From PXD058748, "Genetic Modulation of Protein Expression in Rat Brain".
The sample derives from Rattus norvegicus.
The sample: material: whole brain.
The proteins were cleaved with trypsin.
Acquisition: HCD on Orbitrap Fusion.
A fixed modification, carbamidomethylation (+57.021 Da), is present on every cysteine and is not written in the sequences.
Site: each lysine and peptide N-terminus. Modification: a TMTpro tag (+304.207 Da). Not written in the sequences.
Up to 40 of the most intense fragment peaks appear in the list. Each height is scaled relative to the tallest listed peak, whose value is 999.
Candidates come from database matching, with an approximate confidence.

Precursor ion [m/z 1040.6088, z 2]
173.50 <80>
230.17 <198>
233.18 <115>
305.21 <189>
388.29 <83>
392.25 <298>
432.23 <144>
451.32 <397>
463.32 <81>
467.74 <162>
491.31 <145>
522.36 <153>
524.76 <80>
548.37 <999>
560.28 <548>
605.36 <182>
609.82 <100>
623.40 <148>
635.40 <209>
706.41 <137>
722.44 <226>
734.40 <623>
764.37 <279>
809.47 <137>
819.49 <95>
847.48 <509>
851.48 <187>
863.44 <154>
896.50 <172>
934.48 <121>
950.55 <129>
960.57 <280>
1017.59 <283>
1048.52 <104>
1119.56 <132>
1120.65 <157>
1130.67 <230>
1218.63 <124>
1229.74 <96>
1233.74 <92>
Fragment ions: 305.21 [cleaved tag], 392.25 [b1], 451.32 [y1], 463.32 [a2], 491.31 [b2], 548.37 [y2], 605.36 [b3], 635.40 [y3], 706.41 [a4], 722.44 [y4], 734.40 [b4], 819.49 [a5], 847.48 [b5], 851.48 [y5], 950.55 [y6], 960.57 [b6], 1017.59 [b7], 1120.65 [y8], 1130.67 [b8], 1229.74 [b9], 1233.74 [y9]
Top hit: SVNEILGLVESSPK
P(correct): 0.99
Lower-ranked matches: none found
Modified residues: only the fixed ones | Monoisotopic mass: 2079.2073 Da | Precursor error: -2.0 ppm | Intensity explained: 65% | Protein's organism: Rattus norvegicus